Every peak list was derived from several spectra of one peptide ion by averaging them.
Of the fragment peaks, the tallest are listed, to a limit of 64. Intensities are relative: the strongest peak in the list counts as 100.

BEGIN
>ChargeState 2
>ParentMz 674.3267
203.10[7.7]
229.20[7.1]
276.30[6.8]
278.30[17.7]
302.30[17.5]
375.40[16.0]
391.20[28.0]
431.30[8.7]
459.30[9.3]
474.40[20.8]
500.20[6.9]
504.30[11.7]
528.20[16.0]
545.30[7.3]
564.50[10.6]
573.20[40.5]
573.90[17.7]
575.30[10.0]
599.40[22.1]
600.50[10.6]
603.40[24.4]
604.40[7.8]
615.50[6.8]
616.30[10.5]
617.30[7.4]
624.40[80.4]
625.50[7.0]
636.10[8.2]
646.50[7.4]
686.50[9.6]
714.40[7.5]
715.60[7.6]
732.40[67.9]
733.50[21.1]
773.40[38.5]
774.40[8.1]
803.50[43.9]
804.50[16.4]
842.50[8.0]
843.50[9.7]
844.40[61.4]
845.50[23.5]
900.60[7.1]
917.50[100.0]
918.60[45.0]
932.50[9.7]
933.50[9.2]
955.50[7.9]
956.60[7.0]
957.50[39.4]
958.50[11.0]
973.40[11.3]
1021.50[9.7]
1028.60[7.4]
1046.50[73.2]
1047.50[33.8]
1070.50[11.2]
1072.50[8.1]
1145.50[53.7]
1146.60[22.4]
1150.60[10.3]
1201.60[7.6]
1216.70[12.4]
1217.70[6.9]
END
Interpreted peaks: [(276.30, "y2 +EK"), (375.40, "y3 +V"), (474.40, "y4 +V"), (603.40, "y5 +E"), (732.40, "y6 +E"), (803.50, "y7 +A"), (917.50, "y8 +N"), (459.30, "y8++"), (1046.50, "y9 +E"), (1145.50, "y10 +V"), (573.20, "y10++"), (1216.70, "y11 +A"), (203.10, "b2 +MA"), (302.30, "b3 +V"), (431.30, "b4 +E"), (545.30, "b5 +N"), (616.30, "b6 +A"), (973.40, "b9 +EEV"), (1072.50, "b10 +V"), (1201.60, "b11 +E"), (714.40, "y6-H2O"), (900.60, "y8-NH3"), (1028.60, "y9-H2O"), (564.50, "y10-H2O++"), (528.20, "b5-NH3"), (599.40, "b6-NH3"), (955.50, "b9-H2O"), (600.50, "b6-NH3 isotope"), (604.40, "y5 isotope"), (733.50, "y6 isotope"), (804.50, "y7 isotope"), (918.60, "y8 isotope"), (1047.50, "y9 isotope"), (1146.60, "y10 isotope"), (1217.70, "y11 isotope")]
Top candidate: MAVENAEEVVEK
Confidence: high
Mods: none
Formula: C56H94N14O22S
Calculated mass: 1346.6388 Da
Explained intensity: 62%
Protein: Hsp90 co-chaperone Cdc37 (cdc37, O94740)
Location: 429-440
Protein's organism: Schizosaccharomyces pombe

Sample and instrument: The specimen is from Schizosaccharomyces pombe. Fragmentation type: CID. Low-resolution MS/MS; allow 0.5 m/z on fragment masses.